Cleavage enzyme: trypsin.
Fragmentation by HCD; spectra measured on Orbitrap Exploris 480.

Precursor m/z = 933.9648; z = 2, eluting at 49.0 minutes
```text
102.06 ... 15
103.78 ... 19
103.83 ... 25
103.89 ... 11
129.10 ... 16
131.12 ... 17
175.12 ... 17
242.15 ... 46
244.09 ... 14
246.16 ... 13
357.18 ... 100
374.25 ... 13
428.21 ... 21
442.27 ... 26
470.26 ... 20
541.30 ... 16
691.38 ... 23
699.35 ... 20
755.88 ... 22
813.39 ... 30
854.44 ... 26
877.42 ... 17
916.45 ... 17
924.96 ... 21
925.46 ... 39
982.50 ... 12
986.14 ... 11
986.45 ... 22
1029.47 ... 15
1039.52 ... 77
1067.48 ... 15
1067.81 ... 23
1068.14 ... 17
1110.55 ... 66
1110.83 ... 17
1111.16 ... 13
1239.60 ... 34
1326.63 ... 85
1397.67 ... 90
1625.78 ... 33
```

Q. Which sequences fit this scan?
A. LQDIASEAGQYSTEKAR (99%)

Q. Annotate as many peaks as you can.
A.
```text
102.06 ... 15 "immonium E"
103.78 ... 19 "none"
103.83 ... 25 "none"
103.89 ... 11 "none"
129.10 ... 16 "none"
131.12 ... 17 "none"
175.12 ... 17 "y1"
242.15 ... 46 "b2"
244.09 ... 14 "int. QD"
246.16 ... 13 "y2"
357.18 ... 100 "b3"
374.25 ... 13 "y3"
428.21 ... 21 "int. QDIA"
442.27 ... 26 "a4"
470.26 ... 20 "b4"
541.30 ... 16 "b5"
691.38 ... 23 "y6"
699.35 ... 20 "none"
755.88 ... 22 "y14 2+"
813.39 ... 30 "y15 2+"
854.44 ... 26 "y7"
877.42 ... 17 "y16 2+"
916.45 ... 17 "none"
924.96 ... 21 "precursor-H2O 2+"
925.46 ... 39 "precursor-NH3 2+"
982.50 ... 12 "y8"
986.14 ... 11 "none"
986.45 ... 22 "none"
1029.47 ... 15 "none"
1039.52 ... 77 "y9"
1067.48 ... 15 "none"
1067.81 ... 23 "none"
1068.14 ... 17 "none"
1110.55 ... 66 "y10"
1110.83 ... 17 "none"
1111.16 ... 13 "none"
1239.60 ... 34 "y11"
1326.63 ... 85 "y12"
1397.67 ... 90 "y13"
1625.78 ... 33 "y15"
```

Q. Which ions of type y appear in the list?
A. y1, y2, y3, y6, y7, y8, y9, y10, y11, y12, y13, y14, y15 and y16.

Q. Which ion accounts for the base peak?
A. mz=357.18; ion=b3; description=the first 3 residues (LQD), charge 1+

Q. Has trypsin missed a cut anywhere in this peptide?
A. 1 skipped, after K15.

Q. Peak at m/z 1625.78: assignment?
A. m/z: 1625.78 | Ion: y15 | Description: the last 15 residues (DIASEAGQYSTEKAR), charge 1+